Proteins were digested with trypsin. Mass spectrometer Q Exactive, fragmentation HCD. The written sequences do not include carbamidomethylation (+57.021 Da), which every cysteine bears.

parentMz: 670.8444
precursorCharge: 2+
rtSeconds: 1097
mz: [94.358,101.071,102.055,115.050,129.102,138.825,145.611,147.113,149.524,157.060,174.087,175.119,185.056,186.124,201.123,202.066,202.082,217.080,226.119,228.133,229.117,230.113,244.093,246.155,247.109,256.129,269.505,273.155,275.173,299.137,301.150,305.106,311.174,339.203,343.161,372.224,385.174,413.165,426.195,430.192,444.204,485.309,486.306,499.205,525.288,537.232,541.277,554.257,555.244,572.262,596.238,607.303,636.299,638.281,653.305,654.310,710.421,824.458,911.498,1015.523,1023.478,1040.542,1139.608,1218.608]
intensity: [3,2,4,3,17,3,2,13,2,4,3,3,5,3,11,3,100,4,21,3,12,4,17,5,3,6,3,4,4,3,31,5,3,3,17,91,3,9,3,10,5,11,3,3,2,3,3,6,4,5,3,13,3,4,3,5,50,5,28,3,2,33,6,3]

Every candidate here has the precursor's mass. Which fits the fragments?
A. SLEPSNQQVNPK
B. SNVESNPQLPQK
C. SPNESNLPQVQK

B. Tally of matched b and y ions: 2 for A, 12 for B and 3 for C.

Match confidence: confident
Assigned peaks:
mz,ion
101.07,imm(Q)
102.06,imm(E)
129.10,y1-H2O+
147.11,y1+
174.09,a2+
185.06,b2-NH3+
201.12,int VE-CO
202.08,b2+
217.08,int ES
226.12,int PQ
229.12,int VE
273.16,a3+
275.17,y2+
299.14,int SNP
301.15,b3+
339.20,int PQL
343.16,int NVE
372.22,y3+
413.17,b4-NH3+
430.19,b4+
485.31,y4+
710.42,y6+
824.46,y7+
911.50,y8+
1040.54,y9+
1139.61,y10+